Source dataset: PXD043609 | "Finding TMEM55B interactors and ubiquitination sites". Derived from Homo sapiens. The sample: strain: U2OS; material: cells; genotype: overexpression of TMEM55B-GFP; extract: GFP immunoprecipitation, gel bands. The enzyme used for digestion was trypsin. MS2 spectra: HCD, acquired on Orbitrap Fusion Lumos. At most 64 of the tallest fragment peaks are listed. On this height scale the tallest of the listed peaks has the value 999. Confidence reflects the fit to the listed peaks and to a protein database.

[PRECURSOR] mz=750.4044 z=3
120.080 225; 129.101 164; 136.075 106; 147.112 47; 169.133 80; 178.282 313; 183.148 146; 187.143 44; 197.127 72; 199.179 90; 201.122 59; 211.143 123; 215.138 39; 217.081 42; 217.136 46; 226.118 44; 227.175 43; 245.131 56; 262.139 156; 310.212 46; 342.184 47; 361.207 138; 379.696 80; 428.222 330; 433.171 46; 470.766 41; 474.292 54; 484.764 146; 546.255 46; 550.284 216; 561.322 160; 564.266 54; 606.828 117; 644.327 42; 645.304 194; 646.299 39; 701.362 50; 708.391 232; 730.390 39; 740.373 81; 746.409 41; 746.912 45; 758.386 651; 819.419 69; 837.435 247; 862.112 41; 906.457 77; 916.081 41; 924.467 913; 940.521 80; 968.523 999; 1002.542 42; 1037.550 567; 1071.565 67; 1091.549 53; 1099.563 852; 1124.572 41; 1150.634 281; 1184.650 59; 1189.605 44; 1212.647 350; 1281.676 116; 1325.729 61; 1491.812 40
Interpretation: RVMEELPLMLLSEFSLVDK
Confidence: confident
Could also be: nothing close
Modified residues: none
Error: +3.0 ppm
Share of listed intensity explained: 87%
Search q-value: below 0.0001
Protein: E3 ubiquitin-protein ligase RNF213 (RNF213, Q63HN8)
Taxon: Homo sapiens
Neutral mass: 2248.191 Da
Order not shown by the fragments: R1-E5
Annotation:
120.080: b(2)-NH3²⁺
129.101: y(1)-H2O
147.112: y(1)
183.148: int LP-CO
199.179: int LL-CO
201.122: int LS
211.143: int LP
217.081: int SE
217.136: int LM-CO
227.175: int LL
245.131: int LM
262.139: y(2)
342.184: int PLM
361.207: y(3)
379.696: b(6)²⁺
428.222: b(7)²⁺
474.292: y(4)
484.764: b(8)²⁺
550.284: b(9)²⁺
561.322: y(5)
606.828: b(10)²⁺
645.304: b(5)
708.391: y(6)
730.390: a(6)
740.373: b(6)-H2O
746.409: y(13)²⁺
746.912: y(13)²⁺ iso1
758.386: b(6)
819.419: y(7)-H2O
837.435: y(7)
906.457: y(8)-H2O
924.467: y(8)
940.521: a(8)
968.523: b(8)
1037.550: y(9)
1071.565: a(9)
1099.563: b(9)
1150.634: y(10)
1184.650: a(10)
1212.647: b(10)
1281.676: y(11)
1325.729: b(11)
1491.812: y(13)